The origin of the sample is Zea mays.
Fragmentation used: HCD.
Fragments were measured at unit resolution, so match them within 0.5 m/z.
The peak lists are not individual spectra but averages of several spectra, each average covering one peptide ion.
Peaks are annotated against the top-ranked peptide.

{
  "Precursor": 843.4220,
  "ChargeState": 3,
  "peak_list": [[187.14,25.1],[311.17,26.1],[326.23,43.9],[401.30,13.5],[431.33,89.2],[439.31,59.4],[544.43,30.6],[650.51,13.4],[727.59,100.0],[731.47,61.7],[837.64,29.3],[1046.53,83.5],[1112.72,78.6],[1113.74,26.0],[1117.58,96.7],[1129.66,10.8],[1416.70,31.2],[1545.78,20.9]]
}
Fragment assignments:
ion	m/z
y7	727.59
y10 +EQQ	1112.72
b3 +STH	326.23
b4 +I	439.31
b6 +EY	731.47
b9 +GEE	1046.53
b10 +A	1117.58
b13 +AEV	1416.70
b14 +E	1545.78
b12-H2O^2	650.51
y10 iso1	1113.74
Candidate: STHIEYGEEAAEVEQQALLPSVK
Probability: 90%
Calculated monoisotopic mass: 2527.2442 Da
Cleavages seen: 8 of 22